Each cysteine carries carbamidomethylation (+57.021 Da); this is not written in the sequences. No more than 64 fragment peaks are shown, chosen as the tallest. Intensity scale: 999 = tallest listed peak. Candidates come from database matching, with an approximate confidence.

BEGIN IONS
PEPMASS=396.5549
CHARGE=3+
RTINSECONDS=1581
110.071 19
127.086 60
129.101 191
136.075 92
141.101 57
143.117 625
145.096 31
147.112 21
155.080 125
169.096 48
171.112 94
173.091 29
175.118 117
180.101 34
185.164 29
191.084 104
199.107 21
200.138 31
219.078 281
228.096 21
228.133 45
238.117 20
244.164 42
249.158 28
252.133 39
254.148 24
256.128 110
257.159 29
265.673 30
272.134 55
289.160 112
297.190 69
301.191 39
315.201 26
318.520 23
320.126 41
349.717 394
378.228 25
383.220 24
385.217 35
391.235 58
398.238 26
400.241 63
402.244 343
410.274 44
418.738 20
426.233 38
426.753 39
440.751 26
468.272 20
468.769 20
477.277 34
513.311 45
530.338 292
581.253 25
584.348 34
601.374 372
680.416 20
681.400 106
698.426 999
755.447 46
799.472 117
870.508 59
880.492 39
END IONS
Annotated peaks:
  175.118 y(1)
  289.160 y(2)
  402.244 y(3)
  530.338 y(4)
  265.673 y(4)++
  601.374 y(5)
  301.191 y(5)++
  698.426 y(6)
  349.717 y(6)++
  799.472 y(7)
  400.241 y(7)++
  870.508 y(8)
  171.112 b(2)
  272.134 y(2)-NH3
  385.217 y(3)-NH3
  513.311 y(4)-NH3
  257.159 y(4)-NH3++
  584.348 y(5)-NH3
  681.400 y(6)-NH3
  391.235 y(7)-H2O++
  426.753 y(8)-H2O++
  254.148 b(3)-CH4SO
  426.233 b(5)-CH4SO
  143.117 a(2)
  141.101 PA-CO internal
  145.096 AT-CO internal
  155.080 AT-H2O internal
  169.096 PA internal
  173.091 AT internal
  191.084 M(ox)A-CO internal
  199.107 TP internal
  200.138 AK internal
  219.078 M(ox)A internal
  228.133 LN internal
  297.190 PAK internal
  320.126 M(ox)AT internal
  398.238 TPAK internal
  410.274 PAKL internal
Suggested sequence: GLM(ox)ATPAKLNR
ID confidence: 99%
Modified residues: oxidation on M3
Theoretical neutral mass: 1186.6492 Da
Precursor mass error: -5.3 ppm
Backbone bonds with an ion: 9 of 10
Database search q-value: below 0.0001
Precursor neutral mass: 1186.643 Da
Order not shown by the fragments: G1-L2

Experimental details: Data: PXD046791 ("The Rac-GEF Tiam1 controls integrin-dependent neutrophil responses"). Taxonomy: Mus musculus. Recorded for this sample: material: neutrophils; treatment: fMLP; bait GST-Rac1-G15A; extract: GST-Rac1-G15A pull-down, high-pH reversed-phase fractions. Digestion was done with trypsin. The mass spectrometer used was Orbitrap Fusion Lumos, with HCD as the fragmentation method.